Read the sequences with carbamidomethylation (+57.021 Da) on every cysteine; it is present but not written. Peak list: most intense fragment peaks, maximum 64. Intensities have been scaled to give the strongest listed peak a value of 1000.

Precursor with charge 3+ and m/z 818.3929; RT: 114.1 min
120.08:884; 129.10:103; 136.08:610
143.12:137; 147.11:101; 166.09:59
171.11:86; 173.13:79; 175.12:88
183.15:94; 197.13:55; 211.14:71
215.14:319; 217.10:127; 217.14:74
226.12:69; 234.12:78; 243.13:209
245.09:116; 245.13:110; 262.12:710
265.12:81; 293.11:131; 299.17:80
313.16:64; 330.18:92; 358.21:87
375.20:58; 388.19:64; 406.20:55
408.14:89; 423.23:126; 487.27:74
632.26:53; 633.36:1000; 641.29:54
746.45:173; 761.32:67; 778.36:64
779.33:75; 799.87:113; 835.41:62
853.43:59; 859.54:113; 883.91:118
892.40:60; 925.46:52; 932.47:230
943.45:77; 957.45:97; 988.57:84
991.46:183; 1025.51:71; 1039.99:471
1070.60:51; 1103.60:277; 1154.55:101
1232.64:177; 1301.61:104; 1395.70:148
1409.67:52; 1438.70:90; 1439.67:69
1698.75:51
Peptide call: FNLPPSVMEHFETATRDPAFF, 99%
Mods: none
Chemical formula: C114H161N27O32S
Theoretical neutral mass: 2452.1522 Da
Precursor error: +1.9 ppm
Bonds covered: 10 of 20
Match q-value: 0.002
Measured neutral mass: 2452.157 Da
Cleavage: one end was not made by the enzyme
Annotation:
120.08	immonium F
166.09	y1
234.12	a2
245.09	b2-17
262.12	b2
313.16	y2
375.20	b3
835.41	y7-18
853.43	y7
991.46	y17^2
1025.51	y9
1039.99	y18^2
1154.55	y10
1301.61	y11
1698.75	y14

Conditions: The proteins underwent trypsin digestion. The data come from Q Exactive HF.